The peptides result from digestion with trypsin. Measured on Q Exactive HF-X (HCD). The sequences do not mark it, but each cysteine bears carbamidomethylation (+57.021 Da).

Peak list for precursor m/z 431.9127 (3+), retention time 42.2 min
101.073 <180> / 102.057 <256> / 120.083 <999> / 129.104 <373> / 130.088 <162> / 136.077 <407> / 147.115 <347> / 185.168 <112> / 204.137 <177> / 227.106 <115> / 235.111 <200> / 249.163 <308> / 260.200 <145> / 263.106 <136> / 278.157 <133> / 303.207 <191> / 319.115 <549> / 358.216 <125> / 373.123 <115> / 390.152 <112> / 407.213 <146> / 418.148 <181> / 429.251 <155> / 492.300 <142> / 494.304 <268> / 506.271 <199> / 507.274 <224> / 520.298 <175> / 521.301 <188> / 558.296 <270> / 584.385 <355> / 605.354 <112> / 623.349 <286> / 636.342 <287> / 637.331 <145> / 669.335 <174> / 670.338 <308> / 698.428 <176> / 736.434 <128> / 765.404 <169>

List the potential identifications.
KTQAEIESFIK
Confidence: 0.99
Next best: none close

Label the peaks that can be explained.
147.115 y1
260.200 y2
204.137 y3^2+
494.304 y4
623.349 y5
736.434 y6
358.216 b3
429.251 b4
558.296 b5
129.104 y1-H2O
130.088 y1-NH3
101.073 imm(Q)
102.057 imm(E)
120.083 imm(F)

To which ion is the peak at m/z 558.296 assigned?
Identity of m/z 558.296: b5 - the first 5 residues (KTQAE), charge 1+.

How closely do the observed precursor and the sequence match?
m/z calculated: 431.9065. Resulting error: +14.4 ppm.

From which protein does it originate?
Thioredoxin family protein (RAK27_15660, A0AAW9JU58, Carnobacterium maltaromaticum), residues 91 to 101.